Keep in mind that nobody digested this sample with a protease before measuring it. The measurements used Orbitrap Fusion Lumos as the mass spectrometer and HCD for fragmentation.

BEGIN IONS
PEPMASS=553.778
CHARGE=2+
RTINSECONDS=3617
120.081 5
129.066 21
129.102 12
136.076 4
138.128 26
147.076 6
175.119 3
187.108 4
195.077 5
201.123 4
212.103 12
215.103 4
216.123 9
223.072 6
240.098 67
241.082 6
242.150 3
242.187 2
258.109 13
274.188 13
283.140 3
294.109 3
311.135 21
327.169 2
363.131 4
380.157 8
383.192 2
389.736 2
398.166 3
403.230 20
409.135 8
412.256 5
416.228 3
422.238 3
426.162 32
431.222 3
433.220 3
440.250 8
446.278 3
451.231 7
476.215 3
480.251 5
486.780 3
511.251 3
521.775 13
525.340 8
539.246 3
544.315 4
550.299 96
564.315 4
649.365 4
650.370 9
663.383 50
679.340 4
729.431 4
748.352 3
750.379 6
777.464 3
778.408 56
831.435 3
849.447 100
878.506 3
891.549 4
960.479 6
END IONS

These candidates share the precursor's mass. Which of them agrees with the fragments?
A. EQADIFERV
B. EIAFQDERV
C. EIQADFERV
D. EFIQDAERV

The answer is A. b and y ions matched: 7 for A, 2 for B, 3 for C and 2 for D.

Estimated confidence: 99%
Assignments:
m/z 120.081: immonium F
m/z 240.098: b2-18
m/z 241.082: b2-17
m/z 258.109: b2
m/z 274.188: y2
m/z 311.135: b3-18
m/z 403.230: y3
m/z 426.162: b4-18
m/z 433.220: int FER
m/z 480.251: y8-18(2+)
m/z 539.246: b5-18
m/z 550.299: y4
m/z 663.383: y5
m/z 778.408: y6
m/z 831.435: y7-18
m/z 849.447: y7
m/z 960.479: y8-17